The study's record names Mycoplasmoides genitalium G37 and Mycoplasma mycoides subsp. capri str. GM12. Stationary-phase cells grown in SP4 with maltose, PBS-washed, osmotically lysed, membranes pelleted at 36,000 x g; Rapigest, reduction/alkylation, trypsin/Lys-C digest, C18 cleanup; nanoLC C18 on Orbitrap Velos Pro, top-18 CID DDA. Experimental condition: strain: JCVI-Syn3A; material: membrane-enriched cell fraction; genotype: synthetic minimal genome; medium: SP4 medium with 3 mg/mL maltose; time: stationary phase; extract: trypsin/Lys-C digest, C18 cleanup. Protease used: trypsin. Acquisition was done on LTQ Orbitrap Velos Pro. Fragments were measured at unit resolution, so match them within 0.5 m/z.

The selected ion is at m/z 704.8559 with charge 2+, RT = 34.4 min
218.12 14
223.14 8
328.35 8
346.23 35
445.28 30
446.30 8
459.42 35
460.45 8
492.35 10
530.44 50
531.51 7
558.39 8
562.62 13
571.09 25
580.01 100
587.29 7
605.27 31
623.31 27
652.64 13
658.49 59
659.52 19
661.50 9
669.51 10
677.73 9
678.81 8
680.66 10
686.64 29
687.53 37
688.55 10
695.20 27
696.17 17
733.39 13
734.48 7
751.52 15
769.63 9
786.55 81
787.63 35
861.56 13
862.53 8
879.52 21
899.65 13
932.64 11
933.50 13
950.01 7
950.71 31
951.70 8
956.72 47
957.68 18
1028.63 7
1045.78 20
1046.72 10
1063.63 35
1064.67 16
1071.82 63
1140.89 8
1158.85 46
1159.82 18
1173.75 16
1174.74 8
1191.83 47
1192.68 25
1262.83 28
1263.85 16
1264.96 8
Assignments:
218.12  y2 +AK
346.23  y3 +Q
459.42  y4 +L
530.44  y5 +A
658.49  y6 +Q
786.55  y7 +Q
899.65  y8 +L
956.72  y9 +G
1071.82  y10 +D
1158.85  y11 +S
580.01  y11++
661.50  y12++ +Y
623.31  b6
751.52  b7 +Q
879.52  b8 +Q
950.71  b9 +A
1063.63  b10 +L
1191.83  b11 +Q
1262.83  b12 +A
328.35  y3-H2O
769.63  y7-NH3
1140.89  y11-H2O
492.35  b5-H2O
733.39  b7-H2O
861.56  b8-H2O
932.64  b9-H2O
933.50  b9-NH3
1173.75  b11-H2O
223.14  a2
460.45  y4 M+1
531.51  y5 M+1
659.52  y6 M+1
787.63  y7 M+1
951.70  b9 M+1
957.68  y9 M+1
1064.67  b10 M+1
1159.82  y11 M+1
1174.74  b11-H2O M+1
1192.68  b11 M+1
1263.85  b12 M+1
Possible identities:
* SYSDGLQQALQAK, 0.99
Modifications: none | Theoretical neutral mass: 1407.6994 Da | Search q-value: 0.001 | Measured neutral mass: 1407.697 Da | Stretches of unproven order: none